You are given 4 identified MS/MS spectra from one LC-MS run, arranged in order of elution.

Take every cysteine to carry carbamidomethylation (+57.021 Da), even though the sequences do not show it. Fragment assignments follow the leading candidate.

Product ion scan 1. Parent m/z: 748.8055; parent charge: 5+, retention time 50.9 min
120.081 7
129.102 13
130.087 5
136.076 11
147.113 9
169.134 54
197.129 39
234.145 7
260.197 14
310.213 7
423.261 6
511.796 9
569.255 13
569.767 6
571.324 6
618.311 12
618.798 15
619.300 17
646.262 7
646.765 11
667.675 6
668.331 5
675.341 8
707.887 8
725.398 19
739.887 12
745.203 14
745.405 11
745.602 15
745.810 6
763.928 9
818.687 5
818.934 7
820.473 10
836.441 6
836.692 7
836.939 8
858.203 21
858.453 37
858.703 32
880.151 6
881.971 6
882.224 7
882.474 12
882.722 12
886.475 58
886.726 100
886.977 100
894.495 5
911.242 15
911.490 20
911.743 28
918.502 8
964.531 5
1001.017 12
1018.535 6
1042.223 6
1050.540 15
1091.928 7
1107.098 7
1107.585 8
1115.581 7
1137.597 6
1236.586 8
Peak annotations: 147.113 (y1), 260.197 (y2), 423.261 (y3), 894.495 (y7), 511.796 (y8^2), 763.928 (y12^2), 820.473 (y13^2), 880.151 (y23^3), 918.502 (y24^3), 1018.535 (y27^3), 1042.223 (y28^3), 197.129 (b2), 310.213 (b3), 1001.017 (b20^2), 667.675 (b20^3), 1050.540 (b21^2), 129.102 (y1-H2O), 130.087 (y1-NH3), 725.398 (b8-H2O), 169.134 (a2), 745.203 (prec-NH3^5), 120.081 (imm(F)), 136.076 (imm(Y)), 745.405 (prec-NH3^5 13C), 745.602 (prec-NH3^5 13C2), 745.810 (prec-NH3^5 13C3)
Candidate: PVISAFAGDKDVTREAATNGVLLYLDKEDKVYLK via the M+1 peak 90%
Elemental formula: C169H272N42O53
Species: Homo sapiens
Observed mass: 3738.991 Da (M+1 peak)

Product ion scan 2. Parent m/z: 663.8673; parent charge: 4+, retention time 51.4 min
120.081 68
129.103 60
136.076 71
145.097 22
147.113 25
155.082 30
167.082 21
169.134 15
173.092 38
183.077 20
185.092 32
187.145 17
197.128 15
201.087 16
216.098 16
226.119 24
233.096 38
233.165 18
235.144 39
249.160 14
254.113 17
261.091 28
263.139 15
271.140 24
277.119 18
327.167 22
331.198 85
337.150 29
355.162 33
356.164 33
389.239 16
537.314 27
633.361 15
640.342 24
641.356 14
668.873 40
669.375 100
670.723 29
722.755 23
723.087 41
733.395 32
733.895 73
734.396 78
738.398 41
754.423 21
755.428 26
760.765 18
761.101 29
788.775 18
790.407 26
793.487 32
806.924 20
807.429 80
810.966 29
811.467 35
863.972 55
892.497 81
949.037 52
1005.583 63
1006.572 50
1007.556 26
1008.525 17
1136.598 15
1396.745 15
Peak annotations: 147.113 (y1), 389.239 (y3), 793.487 (y6), 754.423 (y12^2), 810.966 (y13^2), 892.497 (y14^2), 949.037 (y15^2), 1005.583 (y16^2), 670.723 (y16^3), 722.755 (y18^3), 760.765 (y19^3), 201.087 (b2), 129.103 (y1-H2O), 183.077 (b2-H2O), 254.113 (b3-H2O), 355.162 (b4-H2O), 173.092 (a2), 271.140 (int NGV), 136.076 (imm(Y)), 723.087 (y18^3 13C), 761.101 (y19^3 13C), 811.467 (y13^2 13C)
Candidate: EAATNGVLLYLDKEDKVYLKLEK 99%
Elemental formula: C121H198N28O38
Species: Homo sapiens
Observed mass: 2651.440 Da

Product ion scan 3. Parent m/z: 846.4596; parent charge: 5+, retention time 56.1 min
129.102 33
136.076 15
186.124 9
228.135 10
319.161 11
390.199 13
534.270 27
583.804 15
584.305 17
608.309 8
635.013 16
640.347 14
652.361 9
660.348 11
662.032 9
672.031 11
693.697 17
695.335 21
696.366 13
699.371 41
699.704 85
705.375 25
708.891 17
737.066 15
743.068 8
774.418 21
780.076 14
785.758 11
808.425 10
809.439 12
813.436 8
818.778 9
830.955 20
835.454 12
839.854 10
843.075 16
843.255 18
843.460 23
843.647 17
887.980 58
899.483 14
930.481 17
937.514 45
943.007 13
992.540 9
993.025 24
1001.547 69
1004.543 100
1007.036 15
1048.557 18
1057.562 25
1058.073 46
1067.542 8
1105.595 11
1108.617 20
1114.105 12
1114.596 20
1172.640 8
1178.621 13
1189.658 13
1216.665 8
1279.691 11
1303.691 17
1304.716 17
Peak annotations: 319.161 (y3), 390.199 (y4), 608.309 (y6), 695.335 (y7), 808.425 (y8), 1004.543 (y10), 1189.658 (y12), 1303.691 (y13), 652.361 (y13^2), 708.891 (y14^2), 774.418 (y15^2), 830.955 (y16^2), 887.980 (y17^2), 937.514 (y18^2), 1001.547 (y19^2), 1058.073 (y20^2), 1108.617 (y21^2), 1172.640 (y22^2), 809.439 (y36^5), 186.124 (b2), 696.366 (b6), 930.481 (b8), 1067.542 (b9), 534.270 (b9^2), 583.804 (b10^2), 1279.691 (b11), 640.347 (b11^2), 835.454 (b14^2), 899.483 (b15^2), 943.007 (b16^2), 1007.036 (b17^2), 1057.562 (b18^2), 705.375 (b18^3), 1114.105 (b19^2), 743.068 (b19^3), 785.758 (b20^3), 818.778 (b21^3), 129.102 (y1-H2O), 992.540 (y19-H2O^2), 993.025 (y19-NH3^2), 1048.557 (b18-H2O^2), 1105.595 (b19-NH3^2), 228.135 (int QV), 136.076 (imm(Y)), 584.305 (b10^2 13C)
Candidate: KGIYSFSFHVIKVYQSQTIQVNLMLNGKPVISAFAGDK 99%
Elemental formula: C196H307N49O53S
Species: Homo sapiens
Observed mass: 4227.262 Da

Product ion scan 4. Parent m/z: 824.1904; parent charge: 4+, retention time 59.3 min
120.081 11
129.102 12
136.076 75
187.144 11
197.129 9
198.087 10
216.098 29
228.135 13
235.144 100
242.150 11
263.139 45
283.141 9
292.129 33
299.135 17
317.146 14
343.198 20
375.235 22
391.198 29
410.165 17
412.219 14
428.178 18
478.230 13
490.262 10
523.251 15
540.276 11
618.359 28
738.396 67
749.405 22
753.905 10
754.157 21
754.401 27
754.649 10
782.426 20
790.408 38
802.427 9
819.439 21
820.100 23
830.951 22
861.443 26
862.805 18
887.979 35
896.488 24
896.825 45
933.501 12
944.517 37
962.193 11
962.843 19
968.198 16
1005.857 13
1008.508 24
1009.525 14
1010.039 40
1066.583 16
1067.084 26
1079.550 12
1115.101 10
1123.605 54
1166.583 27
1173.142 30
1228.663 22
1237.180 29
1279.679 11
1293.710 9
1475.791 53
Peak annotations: 375.235 (y3), 490.262 (y4), 618.359 (y5), 790.408 (y7), 861.443 (y8), 1008.508 (y9), 1079.550 (y10), 540.276 (y10^2), 1166.583 (y11), 1279.679 (y12), 1475.791 (y14), 738.396 (y14^2), 830.951 (y16^2), 887.979 (y17^2), 944.517 (y18^2), 1010.039 (y19^2), 1066.583 (y20^2), 1123.605 (y21^2), 749.405 (y21^3), 1173.142 (y22^2), 782.426 (y22^3), 1237.180 (y23^2), 1293.710 (y24^2), 862.805 (y24^3), 896.488 (y25^3), 968.198 (y27^3), 263.139 (b2), 391.198 (b3), 478.230 (b4), 1115.101 (y21-NH3^2), 1228.663 (y23-NH3^2), 235.144 (a2), 819.439 (prec-H2O^4), 197.129 (int PV), 198.087 (int QS-H2O), 216.098 (int QS), 228.135 (int QV), 242.150 (int IQ), 292.129 (int YQ), 299.135 (int SQT-H2O), 317.146 (int SQT), 343.198 (int QTI), 120.081 (imm(F)), 136.076 (imm(Y)), 896.825 (y25^3 13C), 1067.084 (y20^2 13C)
Candidate: VYQSQTIQVNLMLNGKPVISAFAGDKDVTR via the M+1 peak 90%
Elemental formula: C145H238N40O45S
Species: Homo sapiens
Observed mass: 3292.732 Da (M+1 peak)

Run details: Organism: Homo sapiens. The protease used was trypsin. Fragmentation method: HCD.